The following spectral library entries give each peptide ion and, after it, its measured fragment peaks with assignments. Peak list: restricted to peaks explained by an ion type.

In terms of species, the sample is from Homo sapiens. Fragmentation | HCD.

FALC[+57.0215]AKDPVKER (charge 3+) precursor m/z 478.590
m/z 102.056 (71) E immonium / m/z 112.087 (35) R-NH3 immonium / m/z 120.081 (999) F immonium / m/z 133.043 (91) C(cam) immonium / m/z 158.093 (49) y1-NH3 / m/z 169.134 (78) internal PV-CO / m/z 175.119 (358) y1 / m/z 191.118 (244) a2 / m/z 197.129 (39) internal PV / m/z 200.140 (48) internal AK
m/z 204.081 (68) internal C[+57.0215]A-CO / m/z 219.113 (142) b2 / m/z 232.075 (49) internal C[+57.0215]A / m/z 274.123 (50) internal LC[+57.0215] / m/z 304.162 (38) y2 / m/z 314.693 (111) y5^2 / m/z 345.159 (38) internal ALC[+57.0215] / m/z 432.257 (154) y3 / m/z 436.258 (28) y7^2 / m/z 471.772 (39) y8^2
m/z 472.275 (39) y8^2 isotope / m/z 475.199 (58) internal C[+57.0215]AKD / m/z 531.328 (73) y4 / m/z 551.788 (125) y9^2 / m/z 608.329 (45) y10^2 / m/z 611.355 (34) y5-NH3 / m/z 628.379 (530) y5 / m/z 643.851 (32) y11^2 / m/z 743.406 (118) y6 / m/z 871.501 (68) y7
m/z 942.538 (61) y8
Match confidence: almost certain